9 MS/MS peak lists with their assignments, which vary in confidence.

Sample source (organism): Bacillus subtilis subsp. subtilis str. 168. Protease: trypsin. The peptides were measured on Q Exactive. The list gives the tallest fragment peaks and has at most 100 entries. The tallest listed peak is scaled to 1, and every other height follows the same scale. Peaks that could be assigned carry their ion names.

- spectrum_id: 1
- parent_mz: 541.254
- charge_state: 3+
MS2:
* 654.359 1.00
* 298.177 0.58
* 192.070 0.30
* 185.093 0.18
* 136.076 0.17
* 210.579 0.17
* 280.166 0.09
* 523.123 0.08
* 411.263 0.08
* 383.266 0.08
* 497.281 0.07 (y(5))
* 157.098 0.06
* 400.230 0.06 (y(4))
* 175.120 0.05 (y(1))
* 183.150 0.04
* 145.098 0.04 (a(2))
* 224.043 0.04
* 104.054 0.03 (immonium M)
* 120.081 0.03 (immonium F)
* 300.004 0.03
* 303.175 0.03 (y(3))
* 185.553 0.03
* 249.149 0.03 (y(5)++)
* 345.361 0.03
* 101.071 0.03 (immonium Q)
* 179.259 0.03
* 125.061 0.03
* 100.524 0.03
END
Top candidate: TAMVFGQM[Oxidation]NEPPGAR (confidence 0.60); TAM[Oxidation]VFGQMNEPPGAR (confidence 0.30)
The doubt is over which residue is modified.
Protein: ATP synthase subunit beta (atpD, P37809)

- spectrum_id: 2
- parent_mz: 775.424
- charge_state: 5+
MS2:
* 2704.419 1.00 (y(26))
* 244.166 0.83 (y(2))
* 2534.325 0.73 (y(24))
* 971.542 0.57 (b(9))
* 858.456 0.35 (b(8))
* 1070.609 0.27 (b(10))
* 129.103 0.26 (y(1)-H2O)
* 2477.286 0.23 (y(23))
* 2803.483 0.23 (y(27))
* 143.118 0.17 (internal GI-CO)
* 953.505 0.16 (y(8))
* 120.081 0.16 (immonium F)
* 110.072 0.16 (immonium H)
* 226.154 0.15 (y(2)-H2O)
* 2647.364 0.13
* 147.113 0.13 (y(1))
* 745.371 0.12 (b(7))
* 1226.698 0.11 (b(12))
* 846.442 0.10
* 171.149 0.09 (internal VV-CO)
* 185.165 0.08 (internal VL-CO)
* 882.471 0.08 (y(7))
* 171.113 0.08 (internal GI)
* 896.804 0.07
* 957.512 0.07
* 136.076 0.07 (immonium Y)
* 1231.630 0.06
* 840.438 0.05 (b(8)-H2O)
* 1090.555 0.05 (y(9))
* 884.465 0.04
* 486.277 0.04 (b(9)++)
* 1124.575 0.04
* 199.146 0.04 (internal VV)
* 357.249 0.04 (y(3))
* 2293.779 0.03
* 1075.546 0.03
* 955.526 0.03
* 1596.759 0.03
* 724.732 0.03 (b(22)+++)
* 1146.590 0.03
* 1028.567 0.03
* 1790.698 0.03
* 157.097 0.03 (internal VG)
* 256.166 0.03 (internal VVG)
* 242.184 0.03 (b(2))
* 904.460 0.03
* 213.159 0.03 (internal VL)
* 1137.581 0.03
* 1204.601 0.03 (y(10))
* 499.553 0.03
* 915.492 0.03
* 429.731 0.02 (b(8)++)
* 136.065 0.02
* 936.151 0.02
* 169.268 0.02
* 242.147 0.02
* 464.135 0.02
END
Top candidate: IKSDSDVLLVVGIGGSYLGARAAIEALNHAFYNTLPK (confidence 0.90)
Protein: Glucose-6-phosphate isomerase (pgi, P80860)
Residues whose order the peaks leave open: I1-K2, S3-V7, G15-A22, A23-L27, F31-T34

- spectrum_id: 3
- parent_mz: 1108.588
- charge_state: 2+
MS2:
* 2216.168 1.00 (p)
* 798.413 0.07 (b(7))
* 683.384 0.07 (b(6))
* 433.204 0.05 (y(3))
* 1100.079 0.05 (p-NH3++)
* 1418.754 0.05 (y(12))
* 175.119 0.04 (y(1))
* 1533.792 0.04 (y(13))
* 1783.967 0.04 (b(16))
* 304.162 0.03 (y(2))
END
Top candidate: RIQAVDDKVQAFLALDEER (confidence 0.90)
Protein: Glutamyl-tRNA(Gln) amidotransferase subunit A (gatA, O06491)
Residues whose order the peaks leave open: R1-D6, K8-D16

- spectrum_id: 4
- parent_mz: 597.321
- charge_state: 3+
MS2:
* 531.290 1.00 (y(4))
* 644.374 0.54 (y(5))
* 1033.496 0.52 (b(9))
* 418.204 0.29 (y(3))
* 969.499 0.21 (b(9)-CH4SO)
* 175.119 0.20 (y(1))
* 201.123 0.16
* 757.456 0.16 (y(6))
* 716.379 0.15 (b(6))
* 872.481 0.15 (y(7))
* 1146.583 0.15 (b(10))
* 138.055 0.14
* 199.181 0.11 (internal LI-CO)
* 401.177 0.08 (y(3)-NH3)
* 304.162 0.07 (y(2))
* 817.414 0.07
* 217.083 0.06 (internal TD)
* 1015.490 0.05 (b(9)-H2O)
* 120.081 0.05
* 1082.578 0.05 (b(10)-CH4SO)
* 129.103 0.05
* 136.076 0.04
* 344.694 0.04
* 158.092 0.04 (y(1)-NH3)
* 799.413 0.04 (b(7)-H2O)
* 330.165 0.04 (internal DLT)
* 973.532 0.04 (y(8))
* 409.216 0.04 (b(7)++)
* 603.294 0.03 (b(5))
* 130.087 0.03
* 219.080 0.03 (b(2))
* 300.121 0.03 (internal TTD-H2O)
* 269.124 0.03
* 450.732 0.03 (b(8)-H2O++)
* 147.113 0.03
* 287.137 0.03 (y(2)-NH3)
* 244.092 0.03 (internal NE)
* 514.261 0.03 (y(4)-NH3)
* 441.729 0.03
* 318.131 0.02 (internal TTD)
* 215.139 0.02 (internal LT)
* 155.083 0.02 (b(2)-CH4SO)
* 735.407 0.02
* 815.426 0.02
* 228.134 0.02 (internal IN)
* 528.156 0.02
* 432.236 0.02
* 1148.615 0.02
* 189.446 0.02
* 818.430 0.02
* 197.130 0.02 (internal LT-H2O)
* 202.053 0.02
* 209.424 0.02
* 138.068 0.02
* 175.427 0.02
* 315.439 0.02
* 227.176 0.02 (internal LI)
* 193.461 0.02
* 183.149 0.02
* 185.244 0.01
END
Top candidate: AM[Oxidation]LRDLTTDLIINER (confidence 0.99)
Protein: Large ribosomal subunit protein bL17 (rplQ, P20277)
Residues whose order the peaks leave open: A1-M2, L3-D5

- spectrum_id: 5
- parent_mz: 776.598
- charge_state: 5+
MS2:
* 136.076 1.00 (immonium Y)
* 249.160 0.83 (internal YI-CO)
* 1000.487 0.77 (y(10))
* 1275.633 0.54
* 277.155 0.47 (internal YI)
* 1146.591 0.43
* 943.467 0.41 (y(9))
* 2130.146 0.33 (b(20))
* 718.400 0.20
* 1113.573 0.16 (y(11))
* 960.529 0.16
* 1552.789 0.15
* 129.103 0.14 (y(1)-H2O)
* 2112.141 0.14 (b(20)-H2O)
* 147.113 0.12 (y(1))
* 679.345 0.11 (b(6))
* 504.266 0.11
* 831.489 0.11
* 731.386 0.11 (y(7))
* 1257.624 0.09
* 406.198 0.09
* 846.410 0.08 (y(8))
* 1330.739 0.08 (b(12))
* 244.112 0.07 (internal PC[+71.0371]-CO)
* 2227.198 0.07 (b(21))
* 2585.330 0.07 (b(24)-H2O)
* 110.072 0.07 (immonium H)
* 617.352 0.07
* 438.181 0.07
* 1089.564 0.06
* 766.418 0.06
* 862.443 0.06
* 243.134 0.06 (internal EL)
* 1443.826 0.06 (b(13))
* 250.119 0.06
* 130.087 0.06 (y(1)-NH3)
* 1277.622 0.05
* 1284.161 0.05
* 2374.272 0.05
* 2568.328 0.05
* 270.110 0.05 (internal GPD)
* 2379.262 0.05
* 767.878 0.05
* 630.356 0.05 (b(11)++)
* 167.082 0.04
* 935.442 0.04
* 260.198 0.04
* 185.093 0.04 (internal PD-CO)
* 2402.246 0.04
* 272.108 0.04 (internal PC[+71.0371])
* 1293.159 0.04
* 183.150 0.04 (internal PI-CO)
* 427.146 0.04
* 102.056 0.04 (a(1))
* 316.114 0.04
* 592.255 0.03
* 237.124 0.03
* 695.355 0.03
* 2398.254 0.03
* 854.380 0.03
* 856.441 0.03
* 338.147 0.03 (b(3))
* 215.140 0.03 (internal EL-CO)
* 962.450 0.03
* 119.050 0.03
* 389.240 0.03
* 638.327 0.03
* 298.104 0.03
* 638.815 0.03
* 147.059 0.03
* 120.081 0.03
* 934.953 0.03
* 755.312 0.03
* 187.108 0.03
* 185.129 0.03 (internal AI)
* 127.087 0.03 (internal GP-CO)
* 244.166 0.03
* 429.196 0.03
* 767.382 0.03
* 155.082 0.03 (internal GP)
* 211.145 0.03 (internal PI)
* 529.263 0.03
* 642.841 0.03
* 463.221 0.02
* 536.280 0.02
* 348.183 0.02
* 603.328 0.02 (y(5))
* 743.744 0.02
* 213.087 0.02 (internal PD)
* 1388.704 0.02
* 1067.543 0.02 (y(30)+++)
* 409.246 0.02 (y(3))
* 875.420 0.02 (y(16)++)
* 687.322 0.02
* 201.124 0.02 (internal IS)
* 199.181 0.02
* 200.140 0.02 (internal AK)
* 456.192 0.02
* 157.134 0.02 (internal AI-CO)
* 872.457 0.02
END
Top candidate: EAHELVKPILEAISAKVDGEPC[+71.0371]TTYIGPDGAGHYVK (confidence 0.90)
Protein: 6-phosphogluconate dehydrogenase, NADP(+)-dependent, decarboxylating (gndA, P80859)

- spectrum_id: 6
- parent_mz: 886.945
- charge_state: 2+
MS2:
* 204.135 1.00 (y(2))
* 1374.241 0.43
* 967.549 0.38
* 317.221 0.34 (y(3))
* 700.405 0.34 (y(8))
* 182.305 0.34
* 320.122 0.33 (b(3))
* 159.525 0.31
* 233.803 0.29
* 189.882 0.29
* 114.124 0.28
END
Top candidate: FGDSVTTDHISPAGAIGK (confidence 0.60); something unlisted (confidence 0.40)

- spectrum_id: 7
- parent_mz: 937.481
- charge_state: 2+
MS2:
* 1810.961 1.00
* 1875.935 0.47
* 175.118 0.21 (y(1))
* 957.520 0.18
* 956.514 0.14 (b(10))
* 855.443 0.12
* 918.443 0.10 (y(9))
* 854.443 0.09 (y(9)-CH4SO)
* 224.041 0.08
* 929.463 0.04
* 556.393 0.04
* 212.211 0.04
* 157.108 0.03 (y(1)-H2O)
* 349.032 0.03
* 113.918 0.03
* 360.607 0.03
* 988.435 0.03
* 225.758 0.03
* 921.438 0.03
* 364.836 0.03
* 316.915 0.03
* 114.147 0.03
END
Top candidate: RIGVLTSGGDSPGM[Oxidation]NAAVR (confidence 0.60); something unlisted (confidence 0.40)

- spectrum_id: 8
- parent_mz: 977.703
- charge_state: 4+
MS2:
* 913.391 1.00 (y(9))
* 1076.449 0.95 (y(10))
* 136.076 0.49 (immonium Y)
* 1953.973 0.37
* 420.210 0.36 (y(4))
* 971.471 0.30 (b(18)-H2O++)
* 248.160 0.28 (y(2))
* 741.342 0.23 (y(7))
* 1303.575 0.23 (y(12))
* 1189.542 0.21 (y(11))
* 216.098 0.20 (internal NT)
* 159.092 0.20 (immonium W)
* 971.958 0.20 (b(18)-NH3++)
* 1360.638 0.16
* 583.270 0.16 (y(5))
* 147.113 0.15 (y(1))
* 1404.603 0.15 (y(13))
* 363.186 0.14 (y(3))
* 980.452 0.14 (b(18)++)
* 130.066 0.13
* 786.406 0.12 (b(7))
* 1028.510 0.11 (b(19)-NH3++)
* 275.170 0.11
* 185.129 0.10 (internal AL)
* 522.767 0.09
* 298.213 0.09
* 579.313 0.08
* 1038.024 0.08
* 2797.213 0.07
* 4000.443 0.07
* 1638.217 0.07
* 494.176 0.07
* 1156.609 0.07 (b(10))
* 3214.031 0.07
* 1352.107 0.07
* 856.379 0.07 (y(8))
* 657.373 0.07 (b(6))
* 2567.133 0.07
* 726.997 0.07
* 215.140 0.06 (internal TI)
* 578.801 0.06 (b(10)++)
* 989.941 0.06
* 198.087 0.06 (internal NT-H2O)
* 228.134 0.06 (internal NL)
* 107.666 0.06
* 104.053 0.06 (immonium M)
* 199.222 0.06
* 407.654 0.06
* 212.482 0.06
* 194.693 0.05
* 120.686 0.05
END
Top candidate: GRDSKIEWALGLMNDGDTISENTTNLYGDGTYGDTK (confidence 0.90)
Protein: Iron-sulfur cluster assembly protein SufD (sufD, O32165)
Residues whose order the peaks leave open: G1-I6, W8-L10, G11-T18, I19-T23, G30-T31

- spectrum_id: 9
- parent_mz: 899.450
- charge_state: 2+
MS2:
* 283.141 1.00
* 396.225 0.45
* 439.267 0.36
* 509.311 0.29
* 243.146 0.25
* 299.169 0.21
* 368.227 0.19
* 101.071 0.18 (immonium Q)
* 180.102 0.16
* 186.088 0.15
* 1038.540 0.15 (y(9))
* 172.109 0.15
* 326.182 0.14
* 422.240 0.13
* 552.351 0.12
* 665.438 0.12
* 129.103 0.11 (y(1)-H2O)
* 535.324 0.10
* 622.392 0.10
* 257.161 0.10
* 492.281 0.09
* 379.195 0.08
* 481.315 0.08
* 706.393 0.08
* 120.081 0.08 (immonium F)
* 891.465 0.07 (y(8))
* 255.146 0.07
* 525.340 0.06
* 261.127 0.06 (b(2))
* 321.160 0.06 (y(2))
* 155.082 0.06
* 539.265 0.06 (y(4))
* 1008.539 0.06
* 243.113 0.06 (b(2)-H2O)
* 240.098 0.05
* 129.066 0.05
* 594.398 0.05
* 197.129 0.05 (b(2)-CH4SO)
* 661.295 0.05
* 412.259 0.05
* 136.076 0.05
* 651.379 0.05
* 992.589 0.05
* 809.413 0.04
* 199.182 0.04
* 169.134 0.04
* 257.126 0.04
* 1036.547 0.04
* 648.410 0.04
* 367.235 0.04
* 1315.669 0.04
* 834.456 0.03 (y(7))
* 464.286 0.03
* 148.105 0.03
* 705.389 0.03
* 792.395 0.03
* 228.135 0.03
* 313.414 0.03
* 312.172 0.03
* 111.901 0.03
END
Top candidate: LM[+15.9949]QEEIFGPVVAFC[+71.0371]K (confidence 0.90)
Protein: 1-pyrroline-5-carboxylate dehydrogenase 2 (putC, P94391)